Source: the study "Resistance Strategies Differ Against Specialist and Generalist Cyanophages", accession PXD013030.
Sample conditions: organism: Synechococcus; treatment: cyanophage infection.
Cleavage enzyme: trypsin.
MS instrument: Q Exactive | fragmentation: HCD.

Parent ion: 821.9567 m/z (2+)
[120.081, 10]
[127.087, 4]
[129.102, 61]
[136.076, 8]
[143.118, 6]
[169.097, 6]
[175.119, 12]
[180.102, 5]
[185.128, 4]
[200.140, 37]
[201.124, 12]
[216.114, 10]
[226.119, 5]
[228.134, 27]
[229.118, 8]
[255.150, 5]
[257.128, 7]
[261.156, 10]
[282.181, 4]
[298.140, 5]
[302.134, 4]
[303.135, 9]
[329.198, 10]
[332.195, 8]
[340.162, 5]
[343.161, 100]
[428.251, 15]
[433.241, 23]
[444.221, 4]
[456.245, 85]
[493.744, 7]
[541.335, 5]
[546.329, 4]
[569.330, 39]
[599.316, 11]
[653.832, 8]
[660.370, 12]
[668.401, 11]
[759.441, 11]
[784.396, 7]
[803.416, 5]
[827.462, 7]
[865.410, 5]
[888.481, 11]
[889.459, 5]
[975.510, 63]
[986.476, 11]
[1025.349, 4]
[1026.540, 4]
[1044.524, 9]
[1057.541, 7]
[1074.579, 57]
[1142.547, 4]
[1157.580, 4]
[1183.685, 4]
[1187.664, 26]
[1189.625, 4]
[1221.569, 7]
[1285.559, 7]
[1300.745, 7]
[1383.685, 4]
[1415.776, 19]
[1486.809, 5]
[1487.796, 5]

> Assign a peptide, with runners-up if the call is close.
(cam)-VADLLVSEVNITANK
Assignment confidence: strong, 90%

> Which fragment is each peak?
a1 129.102, a2 200.140, int DL-CO 201.124, b2 228.134, int DL 229.118, y2 261.156, y3 332.195, b3 343.161, a4 428.251, y4 433.241, b4 456.245, a5 541.335, y5 546.329, b5 569.330, y6 660.370, b6 668.401, y7 759.441, y8 888.481, y9 975.510, y10 1074.579, y11 1187.664, y12 1300.745, y13 1415.776, y14 1486.809

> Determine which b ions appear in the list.
b2, b3, b4, b5 and b6.

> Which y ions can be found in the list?
y2, y3, y4, y5, y6, y7, y8, y9, y10, y11, y12, y13 and y14.

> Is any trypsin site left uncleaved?
No, none.

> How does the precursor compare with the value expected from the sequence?
The m/z should be 821.9542 in theory, so the error is +3.1 ppm.